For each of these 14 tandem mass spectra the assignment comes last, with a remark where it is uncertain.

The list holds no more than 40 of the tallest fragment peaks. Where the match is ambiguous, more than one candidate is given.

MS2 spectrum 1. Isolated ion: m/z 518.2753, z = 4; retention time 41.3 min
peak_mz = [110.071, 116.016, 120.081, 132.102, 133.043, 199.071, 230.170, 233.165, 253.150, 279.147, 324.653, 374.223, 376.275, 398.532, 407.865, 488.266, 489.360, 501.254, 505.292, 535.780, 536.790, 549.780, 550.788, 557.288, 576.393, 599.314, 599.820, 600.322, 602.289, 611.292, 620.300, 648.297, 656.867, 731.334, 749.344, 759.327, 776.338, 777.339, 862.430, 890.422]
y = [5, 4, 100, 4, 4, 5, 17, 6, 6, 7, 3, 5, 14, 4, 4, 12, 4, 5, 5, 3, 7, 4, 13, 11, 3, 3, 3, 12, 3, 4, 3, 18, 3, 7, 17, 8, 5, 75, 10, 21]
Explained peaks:
mz,ion
376.28,y1
489.36,y2
576.39,y3
611.29,b8++
862.43,y13-H2O++
602.29,b8-H2O++
110.07,immonium H
120.08,immonium F
230.17,tag ion
Sequences that fit:
  [TMT6plex]-VIQEHFAEMAASLK[TMT6plex] and a calcium ion in place of two protons (+37.947 Da), position not fixed by the fragments 0.40
Measured neutral mass: 2069.072 Da

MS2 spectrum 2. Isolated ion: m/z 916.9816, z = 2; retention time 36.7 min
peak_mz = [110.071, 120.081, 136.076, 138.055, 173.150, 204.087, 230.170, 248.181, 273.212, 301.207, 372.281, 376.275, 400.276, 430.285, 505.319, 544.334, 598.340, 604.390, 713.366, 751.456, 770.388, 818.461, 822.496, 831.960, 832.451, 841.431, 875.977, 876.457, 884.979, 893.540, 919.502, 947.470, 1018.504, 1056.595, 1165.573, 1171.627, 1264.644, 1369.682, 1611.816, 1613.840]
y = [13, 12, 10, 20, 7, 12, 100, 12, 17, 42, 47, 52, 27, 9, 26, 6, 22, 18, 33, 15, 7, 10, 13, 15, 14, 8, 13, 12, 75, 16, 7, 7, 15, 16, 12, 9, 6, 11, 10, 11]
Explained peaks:
mz,ion
376.28,y1
505.32,y2
604.39,y3
751.46,y4
822.50,y5
893.54,y6
301.21,b1
400.28,b2
273.21,a1
372.28,a2
120.08,immonium F
230.17,tag ion
Sequences that fit:
  [TMT6plex]-AVM[Dioxidation]DDFAAFVEK[TMT6plex] 0.85
Calculated monoisotopic mass: 1831.9432 Da; Species: Homo sapiens; Measured neutral mass: 1831.949 Da

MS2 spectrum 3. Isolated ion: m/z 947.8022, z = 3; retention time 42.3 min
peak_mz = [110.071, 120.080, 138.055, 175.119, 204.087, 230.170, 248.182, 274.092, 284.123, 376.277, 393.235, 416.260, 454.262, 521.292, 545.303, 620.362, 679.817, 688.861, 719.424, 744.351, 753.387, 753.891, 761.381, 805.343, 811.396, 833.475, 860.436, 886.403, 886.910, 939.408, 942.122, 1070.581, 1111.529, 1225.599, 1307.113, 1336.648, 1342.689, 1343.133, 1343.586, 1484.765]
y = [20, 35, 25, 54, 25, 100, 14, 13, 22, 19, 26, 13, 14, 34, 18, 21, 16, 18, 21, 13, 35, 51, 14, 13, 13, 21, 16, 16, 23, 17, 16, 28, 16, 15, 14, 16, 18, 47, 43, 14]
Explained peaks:
mz,ion
175.12,y1
416.26,y3
545.30,y4
761.38,y6
860.44,y7
1070.58,y9
753.39,y13++
1111.53,y19++
393.24,b1
521.29,b2
620.36,b3
719.42,b4
833.48,b5
1336.65,b9
744.35,y6-NH3
939.41,y16-H2O++
942.12,prec-NH3+++
230.17,tag ion
753.89,y13++ isotope
Sequences that fit:
  [TMT6plex]-YQVVNIC[Carbamidomethyl]DDEGLNPIVSEEQIR and a sodium ion in place of a proton (+21.982 Da), position not fixed by the fragments 0.90
Species: Homo sapiens; Measured neutral mass: 2840.385 Da

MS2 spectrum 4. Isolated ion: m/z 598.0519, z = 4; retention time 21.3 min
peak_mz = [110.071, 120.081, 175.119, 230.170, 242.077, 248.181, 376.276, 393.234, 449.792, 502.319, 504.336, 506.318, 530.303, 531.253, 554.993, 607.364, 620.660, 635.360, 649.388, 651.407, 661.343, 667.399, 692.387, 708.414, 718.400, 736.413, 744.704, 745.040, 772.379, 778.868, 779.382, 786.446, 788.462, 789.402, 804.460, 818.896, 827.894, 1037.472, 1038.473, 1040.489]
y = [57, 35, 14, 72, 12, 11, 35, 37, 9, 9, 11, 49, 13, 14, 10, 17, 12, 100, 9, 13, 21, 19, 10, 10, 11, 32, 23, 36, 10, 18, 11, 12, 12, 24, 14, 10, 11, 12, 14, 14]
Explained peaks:
mz,ion
376.28,y1
504.34,y2
651.41,y3
788.46,y4
393.23,b1
506.32,b2
635.36,b3
736.41,b4
718.40,b4-H2O
607.36,a3
708.41,a4
110.07,immonium H
120.08,immonium F
230.17,tag ion
Sequences that fit:
  [TMT6plex]-YLETP[Oxidation]GDENEHAHFQK[TMT6plex] 0.40
  [TMT6plex]-YLETPGDENEHAH[Oxidation]FQK[TMT6plex] 0.25
  [TMT6plex]-YLETPGDENEH[Oxidation]AHFQK[TMT6plex] 0.05
These differ only in where the modification sits.
Measured neutral mass: 2388.178 Da

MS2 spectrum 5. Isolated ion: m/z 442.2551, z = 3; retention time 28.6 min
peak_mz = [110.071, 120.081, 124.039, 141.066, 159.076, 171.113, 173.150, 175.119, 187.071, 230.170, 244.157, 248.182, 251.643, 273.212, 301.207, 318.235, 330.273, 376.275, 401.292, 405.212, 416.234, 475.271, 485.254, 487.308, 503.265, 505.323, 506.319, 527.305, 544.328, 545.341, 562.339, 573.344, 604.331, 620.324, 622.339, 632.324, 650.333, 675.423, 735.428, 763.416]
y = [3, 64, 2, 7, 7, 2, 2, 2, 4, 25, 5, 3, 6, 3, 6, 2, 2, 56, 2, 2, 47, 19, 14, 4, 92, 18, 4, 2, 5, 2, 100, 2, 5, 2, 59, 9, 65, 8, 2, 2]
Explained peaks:
mz,ion
376.28,y1
562.34,y3
675.42,y4
301.21,b1
416.23,b2
503.27,b3
650.33,b4
763.42,b5
487.31,y2-H2O
244.16,y2-H2O++
544.33,y3-H2O
485.25,b3-H2O
632.32,b4-H2O
273.21,a1
475.27,a3
622.34,a4
735.43,a5
159.08,int GE-CO
171.11,int LG
187.07,int GE
405.21,int SFLG
120.08,immonium F
230.17,tag ion
Sequences that fit:
  [TMT6plex]-AN[Deamidated]SFLGEK[TMT6plex] 0.99
Calculated monoisotopic mass: 1323.7440 Da; Species: Homo sapiens; Measured neutral mass: 1323.743 Da

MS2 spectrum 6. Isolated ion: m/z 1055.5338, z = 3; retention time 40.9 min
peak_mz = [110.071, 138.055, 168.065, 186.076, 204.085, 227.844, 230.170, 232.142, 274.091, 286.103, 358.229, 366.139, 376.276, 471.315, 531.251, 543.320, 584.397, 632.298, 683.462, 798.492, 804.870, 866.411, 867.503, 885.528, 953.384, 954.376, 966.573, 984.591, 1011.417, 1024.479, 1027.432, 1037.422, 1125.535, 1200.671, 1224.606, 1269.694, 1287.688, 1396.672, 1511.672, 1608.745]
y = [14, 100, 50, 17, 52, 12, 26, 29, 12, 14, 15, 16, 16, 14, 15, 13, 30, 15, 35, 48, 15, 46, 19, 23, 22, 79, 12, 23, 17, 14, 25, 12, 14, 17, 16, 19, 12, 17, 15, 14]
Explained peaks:
mz,ion
232.14,y2
531.25,y5
632.30,y6
866.41,y8
1024.48,y10
1125.54,y11
1224.61,y12
1396.67,y14
1511.67,y15
1608.75,y16
804.87,y16++
358.23,b1
471.32,b2
584.40,b3
683.46,b4
798.49,b5
885.53,b6
984.59,b7
1200.67,b9
1287.69,b10
867.50,b6-H2O
966.57,b7-H2O
1269.69,b10-H2O
110.07,immonium H
230.17,tag ion
Sequences that fit:
  [TMT6plex]-QLLVDSVTDSVLGPN[Deamidated]GDVTGTPHTSPDGR 0.90
Calculated monoisotopic mass: 3163.5836 Da; Species: Homo sapiens; Measured neutral mass: 3163.580 Da

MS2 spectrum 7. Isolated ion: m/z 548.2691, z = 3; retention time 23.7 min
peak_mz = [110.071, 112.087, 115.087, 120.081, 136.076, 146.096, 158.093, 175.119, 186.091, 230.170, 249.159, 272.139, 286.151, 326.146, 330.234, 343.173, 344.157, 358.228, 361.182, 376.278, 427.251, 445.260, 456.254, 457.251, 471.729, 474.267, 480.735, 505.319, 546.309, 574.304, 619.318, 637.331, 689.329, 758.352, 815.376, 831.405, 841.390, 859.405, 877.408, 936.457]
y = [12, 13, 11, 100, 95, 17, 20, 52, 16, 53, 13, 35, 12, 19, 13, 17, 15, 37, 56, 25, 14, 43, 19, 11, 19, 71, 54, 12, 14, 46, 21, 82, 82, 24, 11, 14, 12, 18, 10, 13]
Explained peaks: nothing assigned
Sequences that fit: unidentified
Measured neutral mass: 1641.785 Da

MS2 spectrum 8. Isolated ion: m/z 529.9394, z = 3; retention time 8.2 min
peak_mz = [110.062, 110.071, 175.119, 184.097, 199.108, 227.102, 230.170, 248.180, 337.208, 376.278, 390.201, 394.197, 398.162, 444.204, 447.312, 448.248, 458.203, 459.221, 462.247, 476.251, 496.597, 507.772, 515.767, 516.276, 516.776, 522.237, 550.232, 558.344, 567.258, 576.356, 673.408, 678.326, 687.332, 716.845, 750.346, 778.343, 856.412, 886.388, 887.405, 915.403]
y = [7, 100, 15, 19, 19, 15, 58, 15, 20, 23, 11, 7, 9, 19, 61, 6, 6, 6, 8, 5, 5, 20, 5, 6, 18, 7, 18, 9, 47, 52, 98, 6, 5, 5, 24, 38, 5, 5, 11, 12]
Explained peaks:
mz,ion
376.28,y1
447.31,y2
576.36,y3
673.41,y4
337.21,y4++
390.20,b1
550.23,b2
778.34,b3
915.40,b4
458.20,b4++
558.34,y3-H2O
522.24,a2
750.35,a3
887.41,a4
199.11,int PE-CO
227.10,int PE
110.07,immonium H
230.17,tag ion
Sequences that fit:
  [TMT6plex]-C[Carbamidomethyl]C[Carbamidomethyl]K[Succinyl]HPEAK[TMT6plex] 0.90
Calculated monoisotopic mass: 1586.7951 Da; Species: Homo sapiens; Measured neutral mass: 1586.796 Da

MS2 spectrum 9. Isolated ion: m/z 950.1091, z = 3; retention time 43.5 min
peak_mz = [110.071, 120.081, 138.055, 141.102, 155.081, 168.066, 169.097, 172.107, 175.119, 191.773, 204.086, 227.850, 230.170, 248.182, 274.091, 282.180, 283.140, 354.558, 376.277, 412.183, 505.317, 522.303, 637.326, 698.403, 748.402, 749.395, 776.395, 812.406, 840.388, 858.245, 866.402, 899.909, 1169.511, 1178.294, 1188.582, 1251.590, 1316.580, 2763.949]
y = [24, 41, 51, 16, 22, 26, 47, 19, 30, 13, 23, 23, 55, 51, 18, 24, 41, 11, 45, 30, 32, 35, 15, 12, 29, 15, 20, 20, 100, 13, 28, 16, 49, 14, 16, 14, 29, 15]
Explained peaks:
mz,ion
175.12,y1
522.30,y4
637.33,y5
866.40,y7
1169.51,y10
1316.58,y11
840.39,b5
1251.59,b9
776.40,b5-CH4SO
282.18,int PAL
283.14,int PGQ
412.18,int PGQE
120.08,immonium F
230.17,tag ion
Sequences that fit:
  [TMT6plex]-VFM[Oxidation]GC[Carbamidomethyl]PGQEPALFSTDNDDFTVR 0.90
Calculated monoisotopic mass: 2847.3047 Da; Species: Homo sapiens; Measured neutral mass: 2847.305 Da

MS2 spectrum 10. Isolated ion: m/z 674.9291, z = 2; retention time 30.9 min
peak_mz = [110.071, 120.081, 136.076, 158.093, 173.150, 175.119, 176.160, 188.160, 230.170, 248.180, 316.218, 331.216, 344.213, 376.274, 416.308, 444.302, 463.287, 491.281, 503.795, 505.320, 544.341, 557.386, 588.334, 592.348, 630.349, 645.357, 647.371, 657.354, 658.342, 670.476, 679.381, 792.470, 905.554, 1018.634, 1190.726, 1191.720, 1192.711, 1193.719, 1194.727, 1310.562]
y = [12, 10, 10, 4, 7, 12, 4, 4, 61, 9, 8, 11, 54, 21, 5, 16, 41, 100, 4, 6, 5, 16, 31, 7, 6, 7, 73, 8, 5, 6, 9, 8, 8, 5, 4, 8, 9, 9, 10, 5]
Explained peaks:
mz,ion
376.27,y1
505.32,y2
592.35,y3
679.38,y4
792.47,y5
905.55,y6
1018.63,y7
331.22,b1
444.30,b2
557.39,b3
670.48,b4
416.31,a2
230.17,tag ion
Sequences that fit:
  [TMT6plex]-TILLSSEK[TMT6plex] 0.99
Calculated monoisotopic mass: 1347.8379 Da; Species: Homo sapiens; Measured neutral mass: 1347.844 Da

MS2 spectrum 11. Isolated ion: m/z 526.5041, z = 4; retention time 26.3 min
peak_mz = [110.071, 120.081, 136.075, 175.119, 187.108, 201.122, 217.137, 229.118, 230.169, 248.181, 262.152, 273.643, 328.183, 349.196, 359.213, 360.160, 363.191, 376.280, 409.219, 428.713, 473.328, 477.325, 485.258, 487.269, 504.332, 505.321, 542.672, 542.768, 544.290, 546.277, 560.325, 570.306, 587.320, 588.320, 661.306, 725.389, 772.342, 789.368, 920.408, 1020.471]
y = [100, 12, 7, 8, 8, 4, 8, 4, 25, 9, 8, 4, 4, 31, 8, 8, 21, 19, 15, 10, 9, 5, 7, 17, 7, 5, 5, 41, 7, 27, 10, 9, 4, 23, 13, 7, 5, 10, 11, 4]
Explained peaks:
mz,ion
175.12,y1
262.15,y2
409.22,y3
546.28,y4
273.64,y4++
661.31,y5
789.37,y6
920.41,y7
359.21,b1
487.27,b2
588.32,b3
363.19,b4++
428.71,b5++
485.26,b6++
542.77,b7++
772.34,y6-NH3
570.31,b3-H2O
560.33,a3
201.12,int LD-CO
229.12,int LD
360.16,int MLD
110.07,immonium H
120.08,immonium F
230.17,tag ion
Sequences that fit:
  [TMT6plex]-Q[Deamidated]QTHMLDVMQDHFSR 0.95
Calculated monoisotopic mass: 2101.9876 Da; Species: Homo sapiens; Measured neutral mass: 2101.987 Da

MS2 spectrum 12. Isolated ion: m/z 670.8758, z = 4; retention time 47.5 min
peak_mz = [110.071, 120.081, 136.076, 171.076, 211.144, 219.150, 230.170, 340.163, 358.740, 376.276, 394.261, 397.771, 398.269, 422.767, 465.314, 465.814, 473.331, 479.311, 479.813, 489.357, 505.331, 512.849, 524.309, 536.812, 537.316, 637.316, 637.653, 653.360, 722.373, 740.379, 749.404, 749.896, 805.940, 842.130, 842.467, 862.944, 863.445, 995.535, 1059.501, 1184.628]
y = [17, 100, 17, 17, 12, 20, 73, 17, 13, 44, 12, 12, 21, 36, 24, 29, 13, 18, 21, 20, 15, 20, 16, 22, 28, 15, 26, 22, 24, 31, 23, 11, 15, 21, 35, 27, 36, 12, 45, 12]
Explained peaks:
mz,ion
376.28,y1
489.36,y2
536.81,y7++
749.40,y10++
358.74,b2++
394.26,b3++
422.77,b4++
479.31,b5++
740.38,y10-H2O++
120.08,immonium F
136.08,immonium Y
230.17,tag ion
479.81,b5++ isotope
537.32,y7++ isotope
Sequences that fit:
  [TMT6plex]-K[TMT6plex]EAGIPEFYDYDVALIK[TMT6plex] plus a sodium ion in place of a proton (+21.982 Da), site not determined 0.90
Species: Homo sapiens; Measured neutral mass: 2679.474 Da

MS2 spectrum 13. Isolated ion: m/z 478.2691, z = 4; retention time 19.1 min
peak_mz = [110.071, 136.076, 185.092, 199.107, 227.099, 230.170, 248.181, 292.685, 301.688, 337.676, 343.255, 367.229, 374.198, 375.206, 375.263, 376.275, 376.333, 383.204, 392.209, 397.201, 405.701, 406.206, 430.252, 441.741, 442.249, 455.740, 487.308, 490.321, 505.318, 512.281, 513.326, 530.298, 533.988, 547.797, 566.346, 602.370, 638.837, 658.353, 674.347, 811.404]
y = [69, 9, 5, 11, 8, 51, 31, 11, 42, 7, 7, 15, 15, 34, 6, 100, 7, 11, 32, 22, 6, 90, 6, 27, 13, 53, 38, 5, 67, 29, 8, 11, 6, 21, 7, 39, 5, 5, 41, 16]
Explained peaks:
mz,ion
376.28,y1
505.32,y2
602.37,y3
301.69,y3++
367.23,b1
658.35,b3
811.40,b4
406.21,b4++
455.74,b5++
512.28,b6++
547.80,b7++
487.31,y2-H2O
292.69,y3-H2O++
397.20,b4-H2O++
110.07,immonium H
136.08,immonium Y
230.17,tag ion
Sequences that fit:
  [TMT6plex]-HYQH[Oxidation]VLAVDPEK[TMT6plex] 0.40
  [TMT6plex]-H[Oxidation]YQHVLAVDPEK[TMT6plex] 0.05
These differ only in where the modification sits.
Measured neutral mass: 1909.047 Da

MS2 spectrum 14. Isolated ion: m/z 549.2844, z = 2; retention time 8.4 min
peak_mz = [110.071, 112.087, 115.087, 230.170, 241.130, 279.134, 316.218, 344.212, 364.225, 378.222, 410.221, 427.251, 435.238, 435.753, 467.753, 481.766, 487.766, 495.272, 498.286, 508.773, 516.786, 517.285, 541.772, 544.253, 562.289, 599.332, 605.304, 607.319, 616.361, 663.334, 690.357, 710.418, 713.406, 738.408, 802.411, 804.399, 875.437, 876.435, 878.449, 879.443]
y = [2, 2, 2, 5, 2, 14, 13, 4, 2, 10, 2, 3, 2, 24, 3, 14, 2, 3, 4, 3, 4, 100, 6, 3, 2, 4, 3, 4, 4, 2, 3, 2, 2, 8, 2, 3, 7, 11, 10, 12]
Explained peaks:
mz,ion
279.13,y2
435.24,y3
607.32,y5
344.21,b1
562.29,b3
663.33,b4
410.22,b5++
690.36,y6-CH4SO
427.25,b2-CH4SO
498.29,b3-CH4SO
599.33,b4-CH4SO
802.41,b5-NH3
316.22,a1
517.29,prec-CH4SO++
112.09,immonium R-NH3
230.17,tag ion
Sequences that fit:
  [TMT6plex]-NM[Oxidation]ATRPY 0.75
Measured neutral mass: 1096.554 Da

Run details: The sample was taken from Homo sapiens. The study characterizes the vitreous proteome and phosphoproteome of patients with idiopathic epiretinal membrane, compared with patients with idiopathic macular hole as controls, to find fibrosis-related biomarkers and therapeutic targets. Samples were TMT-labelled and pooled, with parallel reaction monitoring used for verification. The digesting enzyme was trypsin. Recorded with HCD fragmentation (instrument: Orbitrap Exploris 480).